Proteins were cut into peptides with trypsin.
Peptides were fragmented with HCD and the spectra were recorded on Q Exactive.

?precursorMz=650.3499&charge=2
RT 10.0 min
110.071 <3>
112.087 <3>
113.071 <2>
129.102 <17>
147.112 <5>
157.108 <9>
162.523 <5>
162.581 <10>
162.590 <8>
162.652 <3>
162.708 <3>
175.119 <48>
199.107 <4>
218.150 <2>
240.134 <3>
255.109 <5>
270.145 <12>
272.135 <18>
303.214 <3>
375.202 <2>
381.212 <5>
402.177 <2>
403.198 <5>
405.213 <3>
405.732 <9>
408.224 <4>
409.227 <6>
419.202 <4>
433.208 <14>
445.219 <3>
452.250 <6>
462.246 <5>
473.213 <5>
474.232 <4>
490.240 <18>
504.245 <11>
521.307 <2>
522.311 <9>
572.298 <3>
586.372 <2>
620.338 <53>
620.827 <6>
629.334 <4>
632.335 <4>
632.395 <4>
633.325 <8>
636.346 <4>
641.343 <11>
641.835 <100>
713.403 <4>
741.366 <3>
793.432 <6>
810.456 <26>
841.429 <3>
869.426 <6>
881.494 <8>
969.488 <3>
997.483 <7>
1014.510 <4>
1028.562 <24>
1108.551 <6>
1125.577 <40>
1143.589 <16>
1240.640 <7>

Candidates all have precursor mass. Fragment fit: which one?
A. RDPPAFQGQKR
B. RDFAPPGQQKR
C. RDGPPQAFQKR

Option: B; peptide: RDFAPPGQQKR.

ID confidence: 0.99
Ion assignments: {"112.087": "imm R-NH3", "157.108": "y1-H2O", "175.119": "y1", "255.109": "b2-NH3", "272.135": "b2", "303.214": "y2", "402.177": "b3-NH3", "405.732": "y7²⁺", "419.202": "b3", "462.246": "a4", "473.213": "b4-NH3", "490.240": "b4", "572.298": "y10²⁺", "636.346": "internal PPGQQK", "641.343": "prec-H2O²⁺", "641.835": "prec-NH3²⁺", "713.403": "y6", "741.366": "b7", "793.432": "y7-NH3", "810.456": "y7", "841.429": "a8", "869.426": "b8", "881.494": "y8", "969.488": "a9", "997.483": "b9", "1028.562": "y9", "1108.551": "b10-NH3", "1125.577": "b10", "1143.589": "y10"}